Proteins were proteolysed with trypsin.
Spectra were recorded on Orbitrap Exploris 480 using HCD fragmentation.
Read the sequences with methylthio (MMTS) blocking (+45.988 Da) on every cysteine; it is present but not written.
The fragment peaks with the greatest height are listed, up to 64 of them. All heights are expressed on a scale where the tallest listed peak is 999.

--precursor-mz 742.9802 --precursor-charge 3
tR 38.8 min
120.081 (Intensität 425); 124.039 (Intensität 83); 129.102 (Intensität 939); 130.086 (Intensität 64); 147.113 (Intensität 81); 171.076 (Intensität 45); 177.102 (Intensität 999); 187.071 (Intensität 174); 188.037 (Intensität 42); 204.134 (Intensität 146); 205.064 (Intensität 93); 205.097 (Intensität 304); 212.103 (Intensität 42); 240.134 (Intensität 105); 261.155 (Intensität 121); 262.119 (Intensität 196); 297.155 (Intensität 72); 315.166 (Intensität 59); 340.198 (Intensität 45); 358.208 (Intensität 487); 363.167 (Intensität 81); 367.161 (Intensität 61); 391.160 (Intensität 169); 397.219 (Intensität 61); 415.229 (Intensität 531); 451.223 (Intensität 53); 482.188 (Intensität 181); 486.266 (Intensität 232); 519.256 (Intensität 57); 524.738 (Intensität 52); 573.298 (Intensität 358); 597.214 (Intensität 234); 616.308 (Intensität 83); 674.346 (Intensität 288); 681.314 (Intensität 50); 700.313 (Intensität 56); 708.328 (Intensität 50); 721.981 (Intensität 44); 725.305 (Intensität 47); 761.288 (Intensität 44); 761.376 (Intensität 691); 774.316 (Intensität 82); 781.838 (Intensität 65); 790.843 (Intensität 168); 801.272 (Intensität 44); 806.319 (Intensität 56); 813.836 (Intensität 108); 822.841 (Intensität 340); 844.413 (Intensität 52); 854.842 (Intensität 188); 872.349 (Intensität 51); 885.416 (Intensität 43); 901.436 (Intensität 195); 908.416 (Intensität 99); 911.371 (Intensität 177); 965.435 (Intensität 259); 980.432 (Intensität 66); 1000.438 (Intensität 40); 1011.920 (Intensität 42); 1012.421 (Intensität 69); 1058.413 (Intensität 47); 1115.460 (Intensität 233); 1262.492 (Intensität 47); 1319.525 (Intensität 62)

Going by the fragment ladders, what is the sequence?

The precursor is at m/z 742.9802, its charge is 3+, and its neutral mass is 2225.919 Da.

y fragments, read from the C-terminus, starting with one water and one proton (19.018):
y1 147.113: +128.095 = K
y2 204.134: +57.021 = G
y3 261.155: +57.021 = G
y4 358.208: +97.053 = P
y5 415.229: +57.021 = G
y6 486.266: +71.037 = A
y7 573.298: +87.032 = S
y8 674.346: +101.048 = T
y9 761.376: +87.030 = S
y10 908.416: +147.040 = M(+15.99)
y11 965.435: +57.019 = G
From the last y ion up to MH+: 1261.49 = an open gap

b series read N-terminus first; origin at a proton (1.007):
b2 205.097: +204.090 = possibly F + G
b3 262.119: +57.022 = G
b4 391.160: +129.041 = E
b5 519.256: +128.096 = K
b6 616.308: +97.052 = P
b ion 885.416: +269.108 = an open gap
b ion 1000.438: +115.022 = D
b ion 1115.460: +115.022 = D
b ion 1262.492: +147.032 = M(+15.99)
b ion 1319.525: +57.033 = G

So far the sequence reads <gap 204.090>GEKP<gap 269.108>DDM(+15.99)GM(+15.99)STSAGPGGK, with masses in place of the unread parts.

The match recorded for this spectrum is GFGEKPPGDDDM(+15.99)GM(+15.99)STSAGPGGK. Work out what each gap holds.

The gap of 204.090 is GF, calculated 204.090.
The gap of 269.108 is PGD, calculated 269.101.
Whole peptide: calculated 2225.921 Da, measured 2225.919.

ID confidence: almost certain
Peak labels:
immonium F: 120.081
y1-H2O: 129.102
y1-NH3: 130.086
y1: 147.113
a2: 177.102
internal GE: 187.071
y2: 204.134
internal M(+15.99)G: 205.064
b2: 205.097
internal GPG: 212.103
y3: 261.155
b3: 262.119
internal GEK-H2O: 297.155
internal GEK: 315.166
y4-H2O: 340.198
y4: 358.208
a4: 363.167
internal PPGD: 367.161
b4: 391.160
y5: 415.229
internal PPGDD: 482.188
y6: 486.266
b5: 519.256
y7: 573.298
internal PPGDDD: 597.214
b6: 616.308
y8: 674.346
y9: 761.376
y17-CH4SO++: 774.316
y17++: 806.319
y18-CH4SO++: 822.841
y10-CH4SO: 844.413
y18++: 854.842
b9: 885.416
y11-CH4SO: 901.436
y10: 908.416
y11: 965.435
b10: 1000.438
y21++: 1011.920
y21++ M+1: 1012.421
b11: 1115.460
b12: 1262.492
b13: 1319.525